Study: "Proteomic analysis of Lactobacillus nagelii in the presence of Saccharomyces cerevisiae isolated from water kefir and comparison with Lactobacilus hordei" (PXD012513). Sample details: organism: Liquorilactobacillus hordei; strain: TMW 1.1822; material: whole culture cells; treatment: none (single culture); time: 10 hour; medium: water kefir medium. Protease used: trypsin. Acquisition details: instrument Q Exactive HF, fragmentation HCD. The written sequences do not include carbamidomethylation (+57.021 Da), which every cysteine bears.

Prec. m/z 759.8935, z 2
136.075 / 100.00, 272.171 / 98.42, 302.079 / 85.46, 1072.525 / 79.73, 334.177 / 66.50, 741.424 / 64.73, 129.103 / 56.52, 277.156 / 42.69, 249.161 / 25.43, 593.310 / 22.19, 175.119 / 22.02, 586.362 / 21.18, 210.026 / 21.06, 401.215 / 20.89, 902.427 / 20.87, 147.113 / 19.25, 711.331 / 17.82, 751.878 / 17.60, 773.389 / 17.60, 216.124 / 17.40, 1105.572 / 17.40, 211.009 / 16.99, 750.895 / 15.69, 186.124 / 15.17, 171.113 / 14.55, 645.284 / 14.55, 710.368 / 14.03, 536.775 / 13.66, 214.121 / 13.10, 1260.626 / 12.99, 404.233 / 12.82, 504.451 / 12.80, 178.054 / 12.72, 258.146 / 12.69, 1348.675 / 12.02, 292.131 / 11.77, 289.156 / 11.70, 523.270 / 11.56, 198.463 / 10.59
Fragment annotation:
- imm(Y), 136.075
- b(2), 171.113
- y(1), 175.119
- internal-YL-CO, 249.161
- internal-EK, 258.146
- y(2), 272.171
- internal-YL, 277.156
- b(3), 334.177
- y(3), 401.215
- y(9)(2+), 536.775
- y(10)(2+), 593.310
- y(5), 645.284
- y(12)(2+), 710.368
- prec-H2O(2+), 750.895
- y(6), 773.389
- y(7), 902.427
- y(9), 1072.525
- y(11), 1348.675
Best candidate: VAYLGIEKEDEPR (near certain)
Modifications: none
Molecular formula: C67H107N17O23
Theoretical neutral mass: 1517.7726 Da
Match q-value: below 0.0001
Protein: Glyoxalase (BSQ49_07215, A0A3Q8C9N8)
Position in protein: 35-47
Taxon: Liquorilactobacillus hordei
Order taken from the database: G5-I6, E9-D10